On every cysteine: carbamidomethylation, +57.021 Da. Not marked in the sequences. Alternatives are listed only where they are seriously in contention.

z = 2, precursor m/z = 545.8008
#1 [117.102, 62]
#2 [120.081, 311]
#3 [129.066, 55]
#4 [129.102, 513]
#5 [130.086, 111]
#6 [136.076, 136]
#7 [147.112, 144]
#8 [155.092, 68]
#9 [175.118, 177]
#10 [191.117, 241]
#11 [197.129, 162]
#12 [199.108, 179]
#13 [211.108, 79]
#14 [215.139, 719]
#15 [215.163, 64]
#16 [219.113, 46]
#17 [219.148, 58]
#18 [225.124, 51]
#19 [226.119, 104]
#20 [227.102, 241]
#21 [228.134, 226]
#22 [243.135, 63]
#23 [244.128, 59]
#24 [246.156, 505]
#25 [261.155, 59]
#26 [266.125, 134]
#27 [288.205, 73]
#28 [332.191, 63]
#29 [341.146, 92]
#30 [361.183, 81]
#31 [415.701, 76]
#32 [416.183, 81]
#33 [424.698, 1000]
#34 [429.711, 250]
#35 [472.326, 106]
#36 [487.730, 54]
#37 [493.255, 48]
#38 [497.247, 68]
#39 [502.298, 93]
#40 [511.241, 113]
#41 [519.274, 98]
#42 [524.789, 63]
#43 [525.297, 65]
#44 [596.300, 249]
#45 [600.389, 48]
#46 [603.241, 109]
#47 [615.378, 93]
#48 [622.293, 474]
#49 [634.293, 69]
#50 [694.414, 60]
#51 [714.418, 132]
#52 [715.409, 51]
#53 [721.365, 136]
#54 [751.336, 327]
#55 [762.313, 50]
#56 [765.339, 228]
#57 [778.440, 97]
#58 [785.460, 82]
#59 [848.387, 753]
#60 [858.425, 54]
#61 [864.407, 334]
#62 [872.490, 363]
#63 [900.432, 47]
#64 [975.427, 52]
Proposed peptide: AFSANQAIIR
ID confidence: 0.90
Other contenders: none found
Chemical formula: C48H79N15O14; Calculated monoisotopic mass: 1089.5931 Da; Precursor error: -5.5 ppm; Explained intensity: 15%; Bond coverage: 7 of 9; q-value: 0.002; Measured neutral mass: 1089.587 Da; Order not shown by the fragments: A1-F2, A7-I8
Marked peaks:
120.081: immonium F
175.118: y1
191.117: a2
219.113: b2
288.205: y2
472.326: y4
600.389: y5
714.418: y6
785.460: y7
872.490: y8

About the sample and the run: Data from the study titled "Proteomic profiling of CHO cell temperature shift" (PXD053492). Species sampled: Cricetulus griseus. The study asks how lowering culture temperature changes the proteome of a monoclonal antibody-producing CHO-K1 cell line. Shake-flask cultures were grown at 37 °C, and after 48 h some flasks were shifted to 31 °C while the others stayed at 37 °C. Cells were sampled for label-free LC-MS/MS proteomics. The enzyme used for digestion was trypsin. Note that the data were acquired on Orbitrap Eclipse with HCD fragmentation.